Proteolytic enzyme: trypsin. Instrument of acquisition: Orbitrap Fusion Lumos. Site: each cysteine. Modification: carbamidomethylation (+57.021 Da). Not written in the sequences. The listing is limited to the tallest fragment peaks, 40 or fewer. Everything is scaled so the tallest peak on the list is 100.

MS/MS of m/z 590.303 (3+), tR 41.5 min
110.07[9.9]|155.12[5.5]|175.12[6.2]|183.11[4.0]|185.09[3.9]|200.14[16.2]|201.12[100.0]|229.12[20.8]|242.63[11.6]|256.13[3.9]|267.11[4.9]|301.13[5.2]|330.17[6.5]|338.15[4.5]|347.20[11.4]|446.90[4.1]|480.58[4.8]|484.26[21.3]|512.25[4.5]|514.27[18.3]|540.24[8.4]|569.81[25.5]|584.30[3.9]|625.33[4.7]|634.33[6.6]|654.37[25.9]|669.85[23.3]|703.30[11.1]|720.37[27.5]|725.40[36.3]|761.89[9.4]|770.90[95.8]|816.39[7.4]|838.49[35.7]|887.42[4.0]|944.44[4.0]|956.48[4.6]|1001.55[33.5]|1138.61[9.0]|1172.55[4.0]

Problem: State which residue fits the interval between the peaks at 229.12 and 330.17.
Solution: Gap of 101.05 observed, consistent with residue mass 101.05 for threonine (T).

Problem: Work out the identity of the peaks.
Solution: 110.07 is H immonium; 175.12 is y1; 201.12 is a2; 229.12 is b2; 242.63 is y4++; 267.11 is EH internal; 301.13 is HY internal; 330.17 is b3; 338.15 is AEH internal; 347.20 is y3; 480.58 is y13+++; 484.26 is y4; 514.27 is y14+++; 569.81 is y10++; 584.30 is parent-H2O+++; 625.33 is y11-H2O++; 634.33 is y11++; 654.37 is y6; 669.85 is y12++; 720.37 is y13++; 725.40 is y7; 761.89 is y14-H2O++; 770.90 is y14++; 838.49 is y8; 1001.55 is y9; 1138.61 is y10; 1172.55 is b11

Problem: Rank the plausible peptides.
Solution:
* N(+0.98)ITTAEHYLAGIHATR | 95%